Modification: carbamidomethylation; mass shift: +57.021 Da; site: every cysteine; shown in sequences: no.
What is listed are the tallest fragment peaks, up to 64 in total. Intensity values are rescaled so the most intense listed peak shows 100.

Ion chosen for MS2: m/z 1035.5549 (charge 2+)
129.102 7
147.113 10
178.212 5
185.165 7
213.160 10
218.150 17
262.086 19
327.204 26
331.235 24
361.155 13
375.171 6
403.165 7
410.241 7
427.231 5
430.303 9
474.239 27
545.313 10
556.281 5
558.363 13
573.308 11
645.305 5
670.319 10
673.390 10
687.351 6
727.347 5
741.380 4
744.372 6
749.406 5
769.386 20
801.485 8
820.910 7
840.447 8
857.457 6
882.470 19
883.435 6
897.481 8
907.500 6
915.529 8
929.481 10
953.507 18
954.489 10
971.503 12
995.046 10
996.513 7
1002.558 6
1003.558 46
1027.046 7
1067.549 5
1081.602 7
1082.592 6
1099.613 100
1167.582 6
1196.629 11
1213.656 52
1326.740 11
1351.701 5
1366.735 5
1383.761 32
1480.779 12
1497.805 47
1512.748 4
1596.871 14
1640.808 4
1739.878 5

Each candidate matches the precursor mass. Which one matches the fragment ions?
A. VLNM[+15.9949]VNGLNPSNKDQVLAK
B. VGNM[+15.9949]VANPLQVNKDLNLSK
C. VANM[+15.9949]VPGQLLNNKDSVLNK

Answer: A (VLNM[+15.9949]VNGLNPSNKDQVLAK).

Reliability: 99%
Fragment matches: y10 = 1099.613, y11 = 1213.656, y14 = 1497.805, precursor-64^2 = 1003.558, y13 = 1383.761, b4 = 474.239, b3 = 327.204, y3 = 331.235, NM[+15.9949] internal = 262.086, y2 = 218.150, y15 = 1596.871, NM[+15.9949]V internal = 361.155, y5 = 558.363, b9 = 971.503, y14-17 = 1480.779, y12 = 1326.740, b5 = 573.308, y11-17 = 1196.629, y6 = 673.390, y1 = 147.113, b6-17 = 670.319, b2 = 213.160, a5 = 545.313, y17^2 = 929.481, y4 = 430.303, y7 = 801.485, y17-64^2 = 897.481, y8 = 915.529, y1-18 = 129.102, b15^2 = 820.910, precursor-17^2 = 1027.046, b4-64 = 410.241, a2 = 185.165, y10-18 = 1081.602, b8 = 857.457, y9 = 1002.558, y10-17 = 1082.592, LNM[+15.9949] internal = 375.171, b7 = 744.372, b6 = 687.351, b9-64 = 907.500, PSNK internal = 427.231, b16 = 1739.878, b5-17 = 556.281, y14^2 = 749.406, y13-17 = 1366.735, b7-17 = 727.347, b14 = 1512.748, b15 = 1640.808